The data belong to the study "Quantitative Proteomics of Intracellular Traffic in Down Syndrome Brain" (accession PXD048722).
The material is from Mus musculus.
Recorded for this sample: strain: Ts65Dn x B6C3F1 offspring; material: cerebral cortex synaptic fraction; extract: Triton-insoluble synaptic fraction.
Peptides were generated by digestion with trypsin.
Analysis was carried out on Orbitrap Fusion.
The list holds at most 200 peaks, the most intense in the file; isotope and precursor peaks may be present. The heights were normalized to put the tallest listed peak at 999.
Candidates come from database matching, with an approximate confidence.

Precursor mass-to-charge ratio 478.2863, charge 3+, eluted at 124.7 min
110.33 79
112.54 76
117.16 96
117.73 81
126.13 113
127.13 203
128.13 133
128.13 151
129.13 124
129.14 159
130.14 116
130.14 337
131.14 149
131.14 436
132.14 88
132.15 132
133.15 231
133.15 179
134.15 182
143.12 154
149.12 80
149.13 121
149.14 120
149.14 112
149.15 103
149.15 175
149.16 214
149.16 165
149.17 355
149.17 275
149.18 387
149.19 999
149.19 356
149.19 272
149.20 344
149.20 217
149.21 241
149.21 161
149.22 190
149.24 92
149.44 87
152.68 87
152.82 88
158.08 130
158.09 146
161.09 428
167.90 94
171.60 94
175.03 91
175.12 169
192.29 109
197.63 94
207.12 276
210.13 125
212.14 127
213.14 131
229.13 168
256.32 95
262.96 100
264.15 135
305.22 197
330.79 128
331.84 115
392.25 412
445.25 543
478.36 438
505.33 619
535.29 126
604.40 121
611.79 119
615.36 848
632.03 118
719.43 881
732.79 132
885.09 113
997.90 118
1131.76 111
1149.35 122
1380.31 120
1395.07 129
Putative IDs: {"(+304.21)-SIVDVGLAQAR": "high"}
Chemical formula: C56[13C]7H110N16[15N]2O19
Theoretical neutral mass: 1431.8370 Da
Error: +0.0 ppm
Backbone bonds with an ion: 7 of 10
Precursor neutral mass: 1431.837 Da
Order not fixed by the main ion series: G6-L7, A8-A10
Identified fragments: y1+ +R 175.12, y4+ +AQA 445.25, y6+ +GL 615.36, b1+ +(+304.21)-S 392.25, b2+ +I 505.33, b3+ +V 604.40, b4+ +D 719.43, y1-NH3+ 158.09, y2-NH3+ 229.13, intact tag 305.22, reporter ion 126.13, reporter ion 127.13, reporter ion 128.13, reporter ion 128.13, reporter ion 129.13, reporter ion 129.14, reporter ion 130.14, reporter ion 130.14, reporter ion 131.14, reporter ion 131.14, reporter ion 132.14, reporter ion 132.15, reporter ion 133.15, reporter ion 133.15, reporter ion 134.15